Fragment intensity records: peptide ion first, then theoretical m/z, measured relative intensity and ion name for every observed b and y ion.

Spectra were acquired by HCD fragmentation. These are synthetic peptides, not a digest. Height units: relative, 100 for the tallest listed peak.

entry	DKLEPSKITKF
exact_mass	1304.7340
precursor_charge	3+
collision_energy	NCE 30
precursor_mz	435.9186
166.086 (57.67) y1; 244.129 (28.25) b2; 294.181 (21.18) y2; 318.708 (8.23) y5 2+; 357.213 (18.82) b3
395.229 (28.25) y3; 410.750 (100.00) y7 2+; 486.256 (43.53) b4; 508.313 (32.93) y4; 531.813 (23.54) y9 2+
570.835 (9.41) b10 2+; 636.408 (14.12) y5; 723.440 (11.77) y6; 820.493 (42.36) y7
$$$$

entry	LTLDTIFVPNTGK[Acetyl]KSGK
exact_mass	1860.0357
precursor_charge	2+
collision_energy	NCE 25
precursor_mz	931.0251
544.298 (8.00) b5; 657.382 (10.00) b6; 709.904 (8.00) y13 2+; 767.417 (5.00) y14 2+; 804.450 (4.00) b7
823.959 (11.00) y15 2+; 874.483 (11.00) y16 2+; 903.519 (9.00) b8; 958.532 (100.00) y9; 1057.600 (22.00) y10
1204.668 (40.99) y11; 1317.753 (11.00) y12; 1418.800 (3.00) y13
$$$$

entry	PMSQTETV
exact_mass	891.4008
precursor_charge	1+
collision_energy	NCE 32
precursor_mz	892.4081
118.086 (6.00) y1; 219.134 (30.00) y2; 229.101 (95.02) b2; 316.133 (77.98) b3; 348.177 (5.00) y3
444.191 (100.00) b4; 449.224 (9.00) y4; 545.239 (52.98) b5; 664.315 (6.00) y6; 674.281 (49.00) b6
775.329 (18.01) b7
$$$$

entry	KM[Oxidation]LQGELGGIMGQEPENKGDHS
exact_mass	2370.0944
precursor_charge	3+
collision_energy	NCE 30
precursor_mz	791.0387
195.114 (3.78) b3 2+; 243.109 (18.87) y2; 276.138 (9.44) b2; 389.222 (3.78) b3; 415.157 (9.44) y4
437.229 (5.66) b8 2+; 442.199 (43.41) y8 2+; 465.739 (7.55) b9 2+; 517.280 (5.66) b4; 522.281 (9.44) b10 2+
543.252 (9.44) y5; 570.749 (3.78) y10 2+; 574.302 (3.78) b5; 587.802 (3.78) b11 2+; 599.260 (16.98) y11 2+
657.295 (16.98) y6; 664.780 (16.98) y12 2+; 703.344 (13.21) b6; 744.863 (5.66) b14 2+; 749.833 (3.78) y14 2+
778.344 (15.10) y15 2+; 786.338 (7.55) y7; 816.428 (11.32) b7; 834.886 (3.78) y16 2+; 873.450 (3.78) b8
883.390 (100.00) y8; 927.918 (9.44) y18 2+; 930.471 (43.41) b9; 1012.433 (13.21) y9; 1043.555 (35.84) b10
1048.489 (9.44) y20 2+; 1065.004 (5.66) b20 2+; 1174.596 (3.78) b11; 1197.513 (22.64) y11; 1231.617 (5.66) b12
1328.554 (7.55) y12
$$$$

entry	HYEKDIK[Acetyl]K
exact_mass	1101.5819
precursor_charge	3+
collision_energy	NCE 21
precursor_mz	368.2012
147.113 (34.01) y1; 273.168 (12.00) y4 2+; 301.130 (48.00) b2; 317.218 (74.02) y2; 337.151 (79.00) b5 2+
337.216 (9.00) y5 2+; 393.693 (9.00) b6 2+; 430.172 (24.00) b3; 430.302 (52.98) y3; 478.745 (40.99) b7 2+
483.269 (100.00) y7 2+; 545.329 (93.02) y4; 558.267 (12.00) b4; 786.378 (8.00) b6
$$$$

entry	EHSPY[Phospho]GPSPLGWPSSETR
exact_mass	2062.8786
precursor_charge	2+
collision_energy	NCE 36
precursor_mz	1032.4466
175.119 (25.00) y1; 267.109 (62.99) b2; 276.167 (21.00) y2; 354.141 (20.00) b3; 579.273 (7.00) y5
676.326 (100.00) y6; 855.880 (18.99) y15 2+; 862.405 (20.00) y7; 919.427 (45.00) y8; 1032.511 (28.00) y9
1129.564 (58.98) y10; 1216.596 (7.00) y11; 1313.648 (22.00) y12; 1370.670 (24.00) y13; 1710.752 (8.00) y15
$$$$

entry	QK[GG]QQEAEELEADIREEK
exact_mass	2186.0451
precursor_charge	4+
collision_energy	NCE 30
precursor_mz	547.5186
147.113 (11.00) y1; 250.135 (5.00) b3 2+; 276.155 (15.00) y2; 314.164 (11.00) b4 2+; 337.695 (31.01) y5 2+
368.196 (5.00) y9 3+; 371.204 (9.00) b2; 378.685 (13.00) b5 2+; 395.209 (6.00) y6 2+; 405.198 (8.00) y3
414.204 (4.00) b6 2+; 430.727 (22.00) y7 2+; 478.725 (2.00) b7 2+; 495.249 (42.99) y8 2+; 499.262 (22.00) b3
543.247 (3.00) b8 2+; 551.791 (81.01) y9 2+; 561.299 (9.00) y4; 616.312 (85.01) y10 2+; 627.321 (10.00) b4
674.383 (31.01) y5; 680.833 (100.00) y11 2+; 716.352 (89.01) y12 2+; 756.363 (9.00) b5; 780.873 (17.00) y13 2+
789.410 (21.00) y6; 827.401 (12.00) b6; 860.447 (37.01) y7; 956.443 (7.00) b7; 989.490 (33.01) y8
1102.574 (11.00) y9; 1231.616 (4.00) y10
$$$$

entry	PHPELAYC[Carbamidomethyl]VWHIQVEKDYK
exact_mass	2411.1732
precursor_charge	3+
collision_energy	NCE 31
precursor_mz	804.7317
147.113 (4.00) y1; 235.119 (100.00) b2; 310.176 (20.00) y2; 425.203 (6.00) y3; 461.214 (2.00) b4
553.298 (5.00) y4; 574.298 (4.00) b5; 580.309 (2.00) y9 2+; 682.341 (5.00) y5; 781.409 (3.00) y6
884.430 (4.00) y13 2+; 909.468 (5.00) y7; 919.948 (3.00) y14 2+; 976.490 (5.00) y15 2+; 1022.552 (6.00) y8
1052.010 (2.00) b17 2+; 1089.538 (42.99) y17 2+; 1159.611 (7.00) y9; 1345.690 (5.00) y10; 1444.758 (2.00) y11
$$$$

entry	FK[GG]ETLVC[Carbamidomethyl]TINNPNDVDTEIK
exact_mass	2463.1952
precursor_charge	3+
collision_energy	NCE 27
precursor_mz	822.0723
147.113 (11.00) y1; 260.197 (10.00) y2; 390.214 (6.00) b2; 490.287 (8.00) y4; 496.747 (5.00) b7 2+
515.756 (37.01) y9 2+; 519.256 (4.00) b3; 572.778 (3.00) y10 2+; 605.314 (17.00) y5; 620.304 (5.00) b4
629.799 (5.00) y11 2+; 686.341 (4.00) y12 2+; 704.383 (6.00) y6; 717.856 (10.00) b11 2+; 733.388 (20.00) b5
819.409 (11.00) y7; 832.456 (34.01) b6; 933.452 (15.00) y8; 992.487 (13.00) b7; 1030.505 (100.00) y9
1093.535 (21.00) b8; 1144.548 (21.00) y10; 1206.619 (7.00) b9; 1258.591 (32.01) y11; 1320.662 (7.00) b10
1434.705 (6.00) b11; 1472.723 (5.00) y13
$$$$

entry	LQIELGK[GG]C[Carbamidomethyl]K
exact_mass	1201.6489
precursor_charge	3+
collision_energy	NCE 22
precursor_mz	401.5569
147.113 (11.00) y1; 242.150 (95.02) b2; 275.144 (14.00) y3 2+; 303.655 (16.00) y4 2+; 307.143 (35.01) y2
355.234 (16.00) b3; 360.197 (35.01) y5 2+; 481.260 (75.98) y7 2+; 484.277 (42.99) b4; 549.281 (32.01) y3
597.361 (7.00) b5; 606.303 (100.00) y4; 719.387 (68.99) y5; 848.429 (34.01) y6
$$$$

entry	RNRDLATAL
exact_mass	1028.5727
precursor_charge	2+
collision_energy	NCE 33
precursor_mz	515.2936
132.102 (16.00) y1; 203.139 (20.00) y2; 271.151 (3.00) b2; 271.643 (100.00) b4 2+; 304.187 (6.00) y3
328.185 (5.00) b5 2+; 363.704 (11.00) b6 2+; 375.224 (1.00) y4; 414.228 (21.00) b7 2+; 437.243 (1.00) y8 2+
449.746 (28.00) b8 2+; 488.308 (6.00) y5; 542.279 (13.00) b4; 873.479 (6.00) y8
$$$$